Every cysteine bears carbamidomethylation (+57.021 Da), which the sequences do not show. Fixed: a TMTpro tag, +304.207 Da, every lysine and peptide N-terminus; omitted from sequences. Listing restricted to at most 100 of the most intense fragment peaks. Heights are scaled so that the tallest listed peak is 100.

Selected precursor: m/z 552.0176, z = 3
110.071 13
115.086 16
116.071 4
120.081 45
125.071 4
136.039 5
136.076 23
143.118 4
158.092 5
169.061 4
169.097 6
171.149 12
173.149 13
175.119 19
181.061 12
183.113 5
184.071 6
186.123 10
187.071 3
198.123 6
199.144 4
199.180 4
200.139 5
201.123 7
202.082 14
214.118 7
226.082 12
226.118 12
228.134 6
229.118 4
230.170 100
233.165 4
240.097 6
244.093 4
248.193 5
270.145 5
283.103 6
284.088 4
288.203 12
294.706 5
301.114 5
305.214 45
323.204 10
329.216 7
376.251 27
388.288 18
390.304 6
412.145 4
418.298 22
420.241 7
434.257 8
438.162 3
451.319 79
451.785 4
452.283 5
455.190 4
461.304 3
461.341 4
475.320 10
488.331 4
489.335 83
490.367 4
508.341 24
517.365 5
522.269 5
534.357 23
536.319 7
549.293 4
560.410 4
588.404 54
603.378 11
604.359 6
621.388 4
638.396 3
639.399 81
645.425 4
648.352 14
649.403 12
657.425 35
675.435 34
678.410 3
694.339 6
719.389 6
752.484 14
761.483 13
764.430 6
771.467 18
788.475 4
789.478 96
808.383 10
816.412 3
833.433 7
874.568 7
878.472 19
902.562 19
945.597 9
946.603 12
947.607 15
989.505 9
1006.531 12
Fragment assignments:
  451.32 y1
  639.40 y3
  752.48 y4
  376.25 b1
  489.34 b2
  588.40 b3
  675.44 b4
  789.48 b5
  902.56 b6
  534.36 y2-H2O
  621.39 y3-H2O
  657.43 b4-H2O
  771.47 b5-H2O
  461.34 a2
  560.41 a3
  761.48 a5
  874.57 a6
  183.11 int IS-H2O
  184.07 int SN-H2O
  200.14 int NL-CO
  201.12 int IS
  202.08 int SN
  228.13 int NL
  305.21 cleaved tag
Call: ALVSNLISTK, 0.99
PTMs: only the fixed ones
Mass error: -0.7 ppm
Bonds covered: 8 of 9
Order not fixed by the main ion series: S8-T9

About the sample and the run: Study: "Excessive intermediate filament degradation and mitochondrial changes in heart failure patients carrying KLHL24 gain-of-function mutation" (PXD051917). Sample source (organism): Homo sapiens. The digest was prepared with trypsin. MS instrument: Orbitrap Exploris 480 | fragmentation: HCD.